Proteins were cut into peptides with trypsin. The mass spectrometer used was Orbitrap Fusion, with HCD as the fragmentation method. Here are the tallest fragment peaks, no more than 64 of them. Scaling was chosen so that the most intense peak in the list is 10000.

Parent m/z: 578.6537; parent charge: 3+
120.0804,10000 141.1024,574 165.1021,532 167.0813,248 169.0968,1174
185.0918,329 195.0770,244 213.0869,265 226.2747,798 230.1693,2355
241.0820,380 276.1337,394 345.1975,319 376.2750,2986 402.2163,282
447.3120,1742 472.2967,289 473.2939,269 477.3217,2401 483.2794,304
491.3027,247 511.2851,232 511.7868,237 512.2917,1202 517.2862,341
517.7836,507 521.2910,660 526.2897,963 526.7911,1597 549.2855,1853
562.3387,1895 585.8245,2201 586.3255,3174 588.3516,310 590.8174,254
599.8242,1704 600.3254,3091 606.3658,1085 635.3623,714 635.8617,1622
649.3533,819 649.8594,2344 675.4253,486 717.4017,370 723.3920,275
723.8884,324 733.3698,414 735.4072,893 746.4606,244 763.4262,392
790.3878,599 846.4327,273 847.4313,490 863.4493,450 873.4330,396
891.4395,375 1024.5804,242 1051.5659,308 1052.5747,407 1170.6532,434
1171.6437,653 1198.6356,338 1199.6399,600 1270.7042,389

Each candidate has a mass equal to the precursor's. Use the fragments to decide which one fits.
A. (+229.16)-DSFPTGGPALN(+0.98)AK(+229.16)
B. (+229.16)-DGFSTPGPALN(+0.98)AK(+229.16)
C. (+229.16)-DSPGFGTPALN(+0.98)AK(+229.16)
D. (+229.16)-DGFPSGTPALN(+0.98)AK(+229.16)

(+229.16)-DGFPSGTPALN(+0.98)AK(+229.16), choice D. Per candidate, the matched b and y ions number 7 for A, 9 for B, 9 for C and 11 for D.

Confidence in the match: high
Assignments: immonium F at 120.08, y1 at 376.28, tag ion at 230.17, y3 at 562.34, b3 at 549.29, y2 at 447.31, a3 at 521.29, b6 at 790.39, y4 at 675.43, a7 at 863.45, b5 at 733.37, b7-H2O at 873.43, b7 at 891.44, b1 at 345.20, b2 at 402.22, y5 at 746.46